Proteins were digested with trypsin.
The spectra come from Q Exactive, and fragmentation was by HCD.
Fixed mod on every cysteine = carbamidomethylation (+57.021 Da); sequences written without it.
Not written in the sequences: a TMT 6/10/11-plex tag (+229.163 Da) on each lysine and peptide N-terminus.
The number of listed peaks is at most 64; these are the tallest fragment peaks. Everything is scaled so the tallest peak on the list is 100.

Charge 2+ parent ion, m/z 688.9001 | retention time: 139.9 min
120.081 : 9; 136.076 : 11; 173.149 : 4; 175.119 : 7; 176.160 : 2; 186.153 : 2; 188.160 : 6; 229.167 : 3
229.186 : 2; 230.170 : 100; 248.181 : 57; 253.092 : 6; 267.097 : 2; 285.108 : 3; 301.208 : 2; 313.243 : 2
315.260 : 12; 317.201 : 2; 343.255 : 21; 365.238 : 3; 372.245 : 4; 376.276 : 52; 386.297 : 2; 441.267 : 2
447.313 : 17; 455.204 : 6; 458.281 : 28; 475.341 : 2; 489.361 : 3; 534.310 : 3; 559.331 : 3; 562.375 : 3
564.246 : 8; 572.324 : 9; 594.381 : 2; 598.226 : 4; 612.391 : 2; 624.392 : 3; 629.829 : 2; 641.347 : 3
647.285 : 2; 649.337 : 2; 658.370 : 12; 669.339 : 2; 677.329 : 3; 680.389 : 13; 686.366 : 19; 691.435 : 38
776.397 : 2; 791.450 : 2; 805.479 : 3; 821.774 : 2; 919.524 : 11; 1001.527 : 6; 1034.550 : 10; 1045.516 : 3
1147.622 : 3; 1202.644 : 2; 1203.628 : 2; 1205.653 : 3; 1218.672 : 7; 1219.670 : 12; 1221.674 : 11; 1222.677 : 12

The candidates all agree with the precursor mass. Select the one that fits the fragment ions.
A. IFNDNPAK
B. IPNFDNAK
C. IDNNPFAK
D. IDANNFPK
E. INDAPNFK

IDNNPFAK (C).

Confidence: 99%
Peak assignments:
ion	m/z
y1	376.276
y2	447.313
y3	594.381
y4	691.435
y5	805.479
y6	919.524
y7	1034.550
b1	343.255
b2	458.281
b3	572.324
b4	686.366
b7	1001.527
b4-NH3	669.339
a1	315.260
a4	658.370
parent-NH3^2	680.389
imm. F	120.081
whole tag	230.170